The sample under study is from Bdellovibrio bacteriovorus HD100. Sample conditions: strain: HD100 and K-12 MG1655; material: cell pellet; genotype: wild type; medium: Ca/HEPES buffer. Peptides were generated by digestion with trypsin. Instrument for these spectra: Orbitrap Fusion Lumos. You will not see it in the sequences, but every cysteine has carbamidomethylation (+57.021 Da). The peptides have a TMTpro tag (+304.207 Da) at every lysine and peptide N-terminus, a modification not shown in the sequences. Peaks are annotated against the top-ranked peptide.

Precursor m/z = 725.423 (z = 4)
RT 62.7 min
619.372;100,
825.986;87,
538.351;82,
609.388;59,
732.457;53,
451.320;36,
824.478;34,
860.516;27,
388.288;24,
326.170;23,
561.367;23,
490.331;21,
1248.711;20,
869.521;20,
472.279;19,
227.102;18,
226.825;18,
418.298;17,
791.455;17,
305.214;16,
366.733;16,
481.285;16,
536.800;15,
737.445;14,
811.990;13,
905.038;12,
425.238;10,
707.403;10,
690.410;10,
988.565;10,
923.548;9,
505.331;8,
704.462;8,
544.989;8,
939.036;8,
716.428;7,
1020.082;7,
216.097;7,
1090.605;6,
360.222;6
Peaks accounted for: [(216.097, "internal SQ"), (227.102, "internal PE"), (305.214, "intact tag"), (326.170, "internal PEV"), (360.222, "y4-H2O++"), (418.298, "b1+"), (425.238, "internal PEVV"), (451.320, "y1+"), (490.331, "internal GK"), (505.331, "b2+"), (538.351, "y2+"), (561.367, "internal AGK"), (609.388, "y3+"), (619.372, "b3+"), (690.410, "internal EAGK"), (704.462, "a4+"), (716.428, "internal GKPE"), (732.457, "b4+"), (737.445, "y4+"), (824.478, "y5+"), (825.986, "b10++"), (860.516, "b5+"), (869.521, "y11++"), (905.038, "y12++"), (923.548, "y6+"), (939.036, "b12++"), (988.565, "b13++"), (1020.082, "y14++"), (1090.605, "b7+"), (1248.711, "y9+")]
Best candidate: LSNLQTEAGKPEVVSQASK - 99%
Chemical formula: C108[13C]21H219N27[15N]6O40 | Intensity explained: 83% | Bonds covered: 15 of 18 | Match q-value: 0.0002 | Taxon: Bdellovibrio bacteriovorus | Observed mass: 2897.663 Da | Order not fixed by the main ion series: T6-E7, G9-K10, P11-E12